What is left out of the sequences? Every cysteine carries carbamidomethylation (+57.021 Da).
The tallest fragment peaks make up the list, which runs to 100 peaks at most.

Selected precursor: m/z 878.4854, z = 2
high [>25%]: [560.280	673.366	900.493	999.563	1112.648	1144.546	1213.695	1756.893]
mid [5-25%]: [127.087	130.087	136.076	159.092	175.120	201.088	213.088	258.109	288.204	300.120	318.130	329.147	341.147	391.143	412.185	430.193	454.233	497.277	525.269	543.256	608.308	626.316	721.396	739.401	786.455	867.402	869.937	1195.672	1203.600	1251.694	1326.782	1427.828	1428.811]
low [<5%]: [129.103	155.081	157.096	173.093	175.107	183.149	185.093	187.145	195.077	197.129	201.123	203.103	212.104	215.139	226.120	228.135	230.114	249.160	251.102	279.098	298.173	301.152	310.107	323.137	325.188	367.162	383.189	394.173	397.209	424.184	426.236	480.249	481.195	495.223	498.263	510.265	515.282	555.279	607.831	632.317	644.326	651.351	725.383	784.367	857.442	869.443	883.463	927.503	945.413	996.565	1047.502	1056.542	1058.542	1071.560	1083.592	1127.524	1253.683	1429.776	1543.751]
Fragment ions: 175.120 [y1 +R], 560.280 [y5], 673.366 [y6 +L], 786.455 [y7 +I], 900.493 [y8 +N], 999.563 [y9 +V], 1112.648 [y10 +L], 1213.695 [y11 +T], 1326.782 [y12 +I], 1427.828 [y13 +T], 201.088 [b2 +AE], 258.109 [b3 +G], 329.147 [b4 +A], 430.193 [b5 +T], 644.326 [b7 +IT], 883.463 [y8-NH3], 412.185 [b5-H2O], 525.269 [b6-H2O], 626.316 [b7-H2O], 739.401 [b8-H2O], 173.093 [a2], 230.114 [a3], 301.152 [a4], 187.145 [internal-TI-CO], 197.129 [internal-TI-H2O], 212.104 [internal-PN], 215.139 [internal-TI], 228.135 [internal-NI], 325.188 [internal-LPN], 1428.811 [y13 isotope]
Possible sequences:
1. AEGATITLVNILPNSSR (confidence 99%)
Chemical formula: C75H130N22O26 | Monoisotopic mass: 1754.9527 Da | Order taken from the database: A1-E2, P13-S16

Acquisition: Taxonomy: Enterobacter cloacae. Conditions of this sample: strain: ATCC 23355; material: cell lysate; extract: streptavidin enrichment of click-labelled proteins. Enzyme used for proteolysis: trypsin. The instrument used was Q Exactive Plus. Multiply charged fragments may be listed at their singly charged m/z, since the data were charge-deconvoluted.